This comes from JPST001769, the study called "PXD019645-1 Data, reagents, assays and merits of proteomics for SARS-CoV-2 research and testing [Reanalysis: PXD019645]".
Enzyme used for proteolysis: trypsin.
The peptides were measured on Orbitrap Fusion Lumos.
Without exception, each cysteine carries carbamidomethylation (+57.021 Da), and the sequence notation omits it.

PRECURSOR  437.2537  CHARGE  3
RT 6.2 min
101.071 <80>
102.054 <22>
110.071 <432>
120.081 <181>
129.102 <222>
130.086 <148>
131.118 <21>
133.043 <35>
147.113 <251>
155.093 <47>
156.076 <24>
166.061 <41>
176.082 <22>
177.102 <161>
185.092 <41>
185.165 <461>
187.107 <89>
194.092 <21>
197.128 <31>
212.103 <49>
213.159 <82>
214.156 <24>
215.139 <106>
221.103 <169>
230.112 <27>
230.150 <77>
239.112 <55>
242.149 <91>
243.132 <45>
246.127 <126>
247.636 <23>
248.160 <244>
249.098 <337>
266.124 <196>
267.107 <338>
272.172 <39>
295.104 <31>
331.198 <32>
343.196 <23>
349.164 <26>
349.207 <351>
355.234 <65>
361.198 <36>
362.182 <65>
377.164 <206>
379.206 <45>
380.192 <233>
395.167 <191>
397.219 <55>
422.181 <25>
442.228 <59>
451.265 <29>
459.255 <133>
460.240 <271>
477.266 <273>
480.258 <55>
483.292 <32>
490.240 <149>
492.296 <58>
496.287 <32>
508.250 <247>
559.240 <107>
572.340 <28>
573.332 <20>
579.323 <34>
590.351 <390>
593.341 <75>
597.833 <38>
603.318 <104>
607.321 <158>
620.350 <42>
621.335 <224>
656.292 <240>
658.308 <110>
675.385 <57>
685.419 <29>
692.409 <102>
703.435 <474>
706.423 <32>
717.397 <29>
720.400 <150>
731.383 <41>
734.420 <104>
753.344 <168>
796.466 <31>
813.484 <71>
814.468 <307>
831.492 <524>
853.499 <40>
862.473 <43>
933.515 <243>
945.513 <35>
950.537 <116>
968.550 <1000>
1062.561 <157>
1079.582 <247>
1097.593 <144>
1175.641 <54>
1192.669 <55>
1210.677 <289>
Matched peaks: y1+ (147.113), y2+ (248.160), y3+ (349.207), y4+ (477.266), y5+ (590.351), y6+ (703.435), y7+ (831.492), y8+ (968.550), y9+ (1097.593), y10+ (1210.677), b2+ (213.159), b5+ (607.321), b6+ (720.400), y1-H2O+ (129.102), y1-NH3+ (130.086), y2-H2O+ (230.150), y3-H2O+ (331.198), y4-H2O+ (459.255), y4-NH3+ (460.240), y5-H2O+ (572.340), y6-H2O+ (685.419), y7-H2O+ (813.484), y7-NH3+ (814.468), y8-H2O+ (950.537), y9-H2O+ (1079.582), y10-H2O+ (1192.669), a2+ (185.165), a5+ (579.323), a6+ (692.409), int. QT-H2O (212.103), int. QL-CO (214.156), int. LE-CO (215.139), int. QT (230.112), int. EH-CO (239.112), int. QL (242.149), int. LE (243.132), int. EH-H2O (249.098), int. HQ (266.124), int. EH (267.107), int. LQT (343.196), int. QLL (355.234), int. LEH-H2O (362.182), int. HQL (379.206), int. LEH (380.192), int. EHQ (395.167), int. QLLQ (483.292), int. HQLL (492.296), int. LEHQ (508.250), Q immonium (101.071), E immonium (102.054), H immonium (110.071)
Best hit: VLEHQLLQTTK (0.99)
Molecular formula: C58H100N16O18
Calculated monoisotopic mass: 1308.7402 Da
Intensity explained: 71%
Bonds covered: 10 of 10
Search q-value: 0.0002
Measured neutral mass: 1308.739 Da